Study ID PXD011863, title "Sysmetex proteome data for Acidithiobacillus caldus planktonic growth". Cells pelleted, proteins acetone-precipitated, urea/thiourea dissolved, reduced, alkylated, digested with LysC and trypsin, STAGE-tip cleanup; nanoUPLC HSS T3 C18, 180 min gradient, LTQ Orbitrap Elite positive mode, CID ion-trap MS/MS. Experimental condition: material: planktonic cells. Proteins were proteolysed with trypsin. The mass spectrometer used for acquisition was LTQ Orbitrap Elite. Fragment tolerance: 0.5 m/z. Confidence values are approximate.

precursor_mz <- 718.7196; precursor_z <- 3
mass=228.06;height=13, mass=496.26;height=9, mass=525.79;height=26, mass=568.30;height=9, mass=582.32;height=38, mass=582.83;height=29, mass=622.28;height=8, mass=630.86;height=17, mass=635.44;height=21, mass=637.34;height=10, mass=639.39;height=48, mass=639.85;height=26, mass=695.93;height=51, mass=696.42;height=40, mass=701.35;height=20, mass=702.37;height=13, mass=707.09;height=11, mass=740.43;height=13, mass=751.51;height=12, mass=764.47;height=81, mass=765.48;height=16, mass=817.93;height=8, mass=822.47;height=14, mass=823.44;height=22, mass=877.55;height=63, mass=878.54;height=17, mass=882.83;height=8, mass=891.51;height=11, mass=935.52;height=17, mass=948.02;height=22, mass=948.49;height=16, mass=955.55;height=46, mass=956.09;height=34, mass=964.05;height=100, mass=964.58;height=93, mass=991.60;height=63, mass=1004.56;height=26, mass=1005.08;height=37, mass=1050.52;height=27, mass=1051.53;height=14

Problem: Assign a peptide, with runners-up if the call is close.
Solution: LNPRPEDIDLNLEDFLLK
Estimated confidence: 99%

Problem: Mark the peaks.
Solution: 635.44 = y5, 764.47 = y6, 877.55 = y7, 991.60 = y8, 496.26 = y8++, 964.05 = y16++, 228.06 = b2, 822.47 = b7, 935.52 = b8, 1050.52 = b9, 525.79 = b9++, 582.32 = b10++, 639.39 = b11++, 695.93 = b12++, 817.93 = b14++, 891.51 = b15++, 948.02 = b16++, 1004.56 = b17++, 751.51 = b13-H2O++, 765.48 = y6 isotope, 878.54 = y7 isotope, 1051.53 = b9 isotope